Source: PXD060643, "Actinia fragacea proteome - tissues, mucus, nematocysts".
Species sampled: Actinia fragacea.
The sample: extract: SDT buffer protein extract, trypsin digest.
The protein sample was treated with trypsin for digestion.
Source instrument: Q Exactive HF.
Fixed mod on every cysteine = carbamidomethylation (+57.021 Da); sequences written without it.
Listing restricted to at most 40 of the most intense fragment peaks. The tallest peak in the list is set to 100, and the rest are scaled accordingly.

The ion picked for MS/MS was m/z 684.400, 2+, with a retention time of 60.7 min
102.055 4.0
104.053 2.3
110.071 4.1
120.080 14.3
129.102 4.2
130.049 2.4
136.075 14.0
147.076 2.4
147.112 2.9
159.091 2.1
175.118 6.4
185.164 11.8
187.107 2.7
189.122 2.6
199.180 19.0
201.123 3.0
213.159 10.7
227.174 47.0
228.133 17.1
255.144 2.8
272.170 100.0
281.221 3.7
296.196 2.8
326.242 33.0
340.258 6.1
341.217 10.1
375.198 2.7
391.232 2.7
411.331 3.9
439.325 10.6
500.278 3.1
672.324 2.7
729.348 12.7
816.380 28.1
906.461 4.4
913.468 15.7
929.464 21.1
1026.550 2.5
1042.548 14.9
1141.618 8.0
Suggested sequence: ILVILSGGDLDPR
Probability: 0.99
Mods: none
Bond coverage: 9 of 12
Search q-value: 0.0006
Protein match: Uncharacterized protein LOC116307005 (LOC116307005, A0A6P8J4T9)
Order not fixed by the main ion series: G8-D9, L10-D11
Peak labels: 175.12 y1 | 272.17 y2 | 500.28 y4 | 672.32 y6 | 729.35 y7 | 816.38 y8 | 929.46 y9 | 1042.55 y10 | 1141.62 y11 | 227.17 b2 | 326.24 b3 | 439.33 b4 | 255.14 y2-NH3 | 199.18 a2 | 411.33 a4 | 185.16 int LV-CO | 201.12 int LS | 213.16 int LV